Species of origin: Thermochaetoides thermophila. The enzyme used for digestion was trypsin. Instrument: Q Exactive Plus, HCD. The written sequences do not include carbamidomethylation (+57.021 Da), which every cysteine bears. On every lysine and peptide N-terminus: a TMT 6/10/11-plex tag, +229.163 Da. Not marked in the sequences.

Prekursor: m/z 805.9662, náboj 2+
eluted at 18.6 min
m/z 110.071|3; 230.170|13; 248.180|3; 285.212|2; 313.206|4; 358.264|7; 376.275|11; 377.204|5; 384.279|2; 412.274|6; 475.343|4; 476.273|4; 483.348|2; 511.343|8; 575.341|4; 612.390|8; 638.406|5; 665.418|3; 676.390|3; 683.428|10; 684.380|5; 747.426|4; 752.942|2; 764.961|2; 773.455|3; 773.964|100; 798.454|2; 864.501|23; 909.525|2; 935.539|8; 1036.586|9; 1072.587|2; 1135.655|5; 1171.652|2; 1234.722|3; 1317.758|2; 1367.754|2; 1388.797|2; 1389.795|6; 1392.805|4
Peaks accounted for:
tag ion	230.17
y1-H2O	358.26
y1	376.28
b1	377.20
b2-CH4SO	412.27
y2	475.34
b2	476.27
b3-CH4SO	511.34
b3	575.34
b4-CH4SO	612.39
y3	638.41
b4	676.39
b5-CH4SO	683.43
b5	747.43
precursor-CH4SO^2	773.96
y5	864.50
b7-CH4SO	909.53
y6	935.54
y7	1036.59
b8-CH4SO	1072.59
y8	1135.66
b9-CH4SO	1171.65
y9	1234.72
Rank 1: M[Oxidation]VVTAPEYVK
Confidence: confident, 99%
Chemical formula: C68[13C]8H125N13[15N]2O20S
Share of listed intensity explained: 84%
Bonds covered: 8 of 9
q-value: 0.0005
Source protein: homocitrate synthase (CTHT_0044760, G0S969)
Protein positions: 274-283
Taxon: Chaetomium thermophilum
Order not shown by the fragments: P6-E7